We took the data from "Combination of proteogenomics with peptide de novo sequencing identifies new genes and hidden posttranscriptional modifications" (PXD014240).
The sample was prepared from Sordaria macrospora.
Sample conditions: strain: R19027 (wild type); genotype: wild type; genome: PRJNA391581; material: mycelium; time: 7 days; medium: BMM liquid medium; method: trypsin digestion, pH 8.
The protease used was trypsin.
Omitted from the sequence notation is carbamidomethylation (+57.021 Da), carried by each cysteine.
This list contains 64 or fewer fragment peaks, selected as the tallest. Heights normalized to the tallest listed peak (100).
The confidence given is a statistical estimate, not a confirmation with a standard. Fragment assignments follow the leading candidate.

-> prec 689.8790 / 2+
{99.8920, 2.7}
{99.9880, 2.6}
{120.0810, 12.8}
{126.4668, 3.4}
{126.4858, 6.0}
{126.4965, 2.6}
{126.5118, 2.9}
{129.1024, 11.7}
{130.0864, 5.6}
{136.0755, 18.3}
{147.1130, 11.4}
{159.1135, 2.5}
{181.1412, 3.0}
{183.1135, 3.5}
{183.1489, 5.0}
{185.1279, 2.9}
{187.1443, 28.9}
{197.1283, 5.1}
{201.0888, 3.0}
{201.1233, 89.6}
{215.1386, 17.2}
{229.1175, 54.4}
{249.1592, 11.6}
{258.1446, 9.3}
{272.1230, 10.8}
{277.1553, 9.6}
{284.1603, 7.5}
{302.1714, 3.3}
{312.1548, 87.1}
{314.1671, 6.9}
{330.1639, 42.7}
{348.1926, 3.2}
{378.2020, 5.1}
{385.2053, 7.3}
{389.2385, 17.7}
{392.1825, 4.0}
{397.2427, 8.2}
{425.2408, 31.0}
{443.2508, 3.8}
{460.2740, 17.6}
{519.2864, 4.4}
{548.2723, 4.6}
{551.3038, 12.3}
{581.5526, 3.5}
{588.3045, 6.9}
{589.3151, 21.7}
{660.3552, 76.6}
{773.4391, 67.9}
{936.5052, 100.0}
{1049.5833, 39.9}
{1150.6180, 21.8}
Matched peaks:
- y1, 147.11
- y3, 389.24
- y4, 460.27
- y5, 589.32
- y6, 660.36
- y7, 773.44
- y8, 936.51
- y9, 1049.58
- y10, 1150.62
- b2, 229.12
- b3, 330.16
- b4, 443.25
- y1-H2O, 129.10
- y1-NH3, 130.09
- y2-H2O, 258.14
- b3-H2O, 312.15
- b4-H2O, 425.24
- b5-H2O, 588.30
- a2, 201.12
- a3, 302.17
- int. LA, 185.13
- int. LT-CO, 187.14
- int. LT-H2O, 197.13
- int. LT, 215.14
- int. LY-CO, 249.16
- int. AEA, 272.12
- int. LY, 277.16
- int. YLA, 348.19
- int. TLY, 378.20
- int. LAEA, 385.21
- immonium Y, 136.08
Ranking:
1. DLTLYLAEALEK (0.99)
Mods: none | Chemical formula: C63H103N13O21 | Precursor error: +3.1 ppm | Explained intensity: 89% | Cleavages seen: 9 of 11 | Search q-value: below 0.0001 | Source protein: eIF-2-alpha kinase activator GCN1 (SMACR_07644, A0A8S8ZWV6) | Position in protein: 144-155 | Species: Sordaria macrospora | Stretches of unproven order: D1-L2, L10-E11